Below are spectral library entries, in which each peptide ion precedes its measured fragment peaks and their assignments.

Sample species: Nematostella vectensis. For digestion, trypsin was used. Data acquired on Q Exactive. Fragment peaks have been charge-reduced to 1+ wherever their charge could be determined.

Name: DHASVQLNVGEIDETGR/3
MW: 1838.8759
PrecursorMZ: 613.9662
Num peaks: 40
129.102 45
130.065 12
130.086 12
133.043 13
136.075 15
147.113 19
158.099 11
159.092 18
175.119 12 y1
203.121 41
213.087 13
228.134 16 internal VQ
231.116 18
253.093 12 b2
324.130 11 b3
333.187 12 y3
462.232 24 y4
492.220 19 b5-H2O
510.230 13 b5
561.274 14
577.257 43 y5
579.279 13
638.288 57 b6
690.339 31 y6
718.419 11
724.348 16
751.372 28 b7
765.360 16
793.404 19
819.384 20 y7
836.398 19
853.397 15
865.415 27 b8
876.405 100 y8
964.485 10 b9
975.471 12 y9
996.426 34
1043.573 42
1209.581 51
1227.664 75
Reliability: 0.99